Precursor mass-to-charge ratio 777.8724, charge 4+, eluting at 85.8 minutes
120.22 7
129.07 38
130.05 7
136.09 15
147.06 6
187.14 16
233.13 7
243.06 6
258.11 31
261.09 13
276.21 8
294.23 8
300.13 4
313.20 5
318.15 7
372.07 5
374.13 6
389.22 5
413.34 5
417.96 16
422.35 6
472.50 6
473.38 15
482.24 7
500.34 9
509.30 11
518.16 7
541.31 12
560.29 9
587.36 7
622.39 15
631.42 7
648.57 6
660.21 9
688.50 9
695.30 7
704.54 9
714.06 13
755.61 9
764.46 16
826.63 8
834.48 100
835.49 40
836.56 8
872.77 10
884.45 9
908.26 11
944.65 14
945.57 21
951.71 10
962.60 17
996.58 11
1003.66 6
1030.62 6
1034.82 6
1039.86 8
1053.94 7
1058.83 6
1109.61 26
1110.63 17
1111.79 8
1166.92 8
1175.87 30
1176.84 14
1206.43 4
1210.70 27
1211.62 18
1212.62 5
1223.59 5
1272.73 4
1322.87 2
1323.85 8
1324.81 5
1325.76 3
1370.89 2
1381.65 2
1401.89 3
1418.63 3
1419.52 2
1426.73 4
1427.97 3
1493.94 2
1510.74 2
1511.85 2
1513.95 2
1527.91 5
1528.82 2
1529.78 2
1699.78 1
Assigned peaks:
120.22,immonium F
129.07,b_2
136.09,immonium Y
147.06,y_1
258.11,b_3
276.21,y_2-H2O
294.23,y_2
389.22,b_4
417.96,y_7²⁺
422.35,y_3
509.30,y_4
518.16,b_5
622.39,y_5
631.42,b_6
714.06,y_12²⁺
755.61,y_13-H2O²⁺
764.46,y_13²⁺
834.48,y_7
835.49,y_7 isotope
884.45,b_16-H2O²⁺
962.60,y_8
996.58,y_17²⁺
1109.61,y_9
1110.63,y_9 isotope
1175.87,y_20²⁺
1210.70,y_10
1211.62,y_10 isotope
1323.85,y_11
1324.81,y_11 isotope
1418.63,b_13
1419.52,b_13 isotope
1426.73,y_12
1527.91,y_13
1528.82,y_13 isotope
Peptide candidates: {"AGEMELKPFNGEDYTCITFQPDLSKFK": "near certain"}
Chemical formula: C140H210N32O44S2 | Mass error: -0.5 ppm | Matched intensity: 59% | Bond coverage: 20 of 26 | Source protein: DNA topoisomerase 2-alpha (TOP2A, P11388)

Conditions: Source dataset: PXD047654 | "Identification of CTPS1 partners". Organism of origin: Homo sapiens. Conditions of this sample: strain: HEK293T; material: cells; extract: GFP-Trap immunoprecipitate, on-bead tryptic digest. Proteins were digested with trypsin. Spectra from Orbitrap Fusion, fragmentation method HCD. Fragment masses are of low resolution, good to about 0.5 m/z.